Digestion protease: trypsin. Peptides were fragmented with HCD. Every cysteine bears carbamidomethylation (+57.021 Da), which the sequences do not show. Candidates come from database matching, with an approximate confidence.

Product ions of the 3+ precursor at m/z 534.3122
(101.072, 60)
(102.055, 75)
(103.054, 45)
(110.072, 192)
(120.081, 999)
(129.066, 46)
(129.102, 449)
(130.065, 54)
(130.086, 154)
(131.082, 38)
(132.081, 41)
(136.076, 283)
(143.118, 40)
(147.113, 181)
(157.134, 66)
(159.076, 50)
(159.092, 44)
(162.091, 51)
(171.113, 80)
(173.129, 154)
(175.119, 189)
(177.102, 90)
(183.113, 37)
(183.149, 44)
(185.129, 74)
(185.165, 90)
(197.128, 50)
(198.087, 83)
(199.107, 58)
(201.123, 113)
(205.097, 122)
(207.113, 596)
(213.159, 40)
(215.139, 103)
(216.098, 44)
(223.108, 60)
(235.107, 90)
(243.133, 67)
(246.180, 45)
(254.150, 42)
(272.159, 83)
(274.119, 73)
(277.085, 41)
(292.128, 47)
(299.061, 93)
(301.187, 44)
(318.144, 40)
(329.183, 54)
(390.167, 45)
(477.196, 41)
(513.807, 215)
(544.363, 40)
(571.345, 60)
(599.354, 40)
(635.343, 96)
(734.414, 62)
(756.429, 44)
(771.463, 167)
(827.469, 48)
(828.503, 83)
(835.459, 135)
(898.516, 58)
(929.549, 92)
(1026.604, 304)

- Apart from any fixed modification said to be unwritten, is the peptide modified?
  No, none.

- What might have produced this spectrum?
  FGSALVPTGNLQLRK, 99%

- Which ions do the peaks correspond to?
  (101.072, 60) immonium Q
(102.055, 75) ?
(103.054, 45) ?
(110.072, 192) ?
(120.081, 999) immonium F
(129.066, 46) ?
(129.102, 449) y1-H2O
(130.065, 54) ?
(130.086, 154) y1-NH3
(131.082, 38) ?
(132.081, 41) ?
(136.076, 283) ?
(143.118, 40) ?
(147.113, 181) y1
(157.134, 66) ?
(159.076, 50) ?
(159.092, 44) ?
(162.091, 51) ?
(171.113, 80) ?
(173.129, 154) ?
(175.119, 189) ?
(177.102, 90) a2
(183.113, 37) ?
(183.149, 44) ?
(185.129, 74) ?
(185.165, 90) ?
(197.128, 50) ?
(198.087, 83) internal-GSA-H2O
(199.107, 58) ?
(201.123, 113) ?
(205.097, 122) b2
(207.113, 596) ?
(213.159, 40) ?
(215.139, 103) ?
(216.098, 44) internal-GSA
(223.108, 60) ?
(235.107, 90) ?
(243.133, 67) ?
(246.180, 45) ?
(254.150, 42) internal-SAL-H2O
(272.159, 83) internal-SAL
(274.119, 73) b3-H2O
(277.085, 41) ?
(292.128, 47) b3
(299.061, 93) ?
(301.187, 44) ?
(318.144, 40) ?
(329.183, 54) internal-GSAL
(390.167, 45) ?
(477.196, 41) ?
(513.807, 215) y9^2+
(544.363, 40) y4
(571.345, 60) ?
(599.354, 40) ?
(635.343, 96) ?
(734.414, 62) ?
(756.429, 44) ?
(771.463, 167) ?
(827.469, 48) ?
(828.503, 83) y7
(835.459, 135) ?
(898.516, 58) ?
(929.549, 92) y8
(1026.604, 304) y9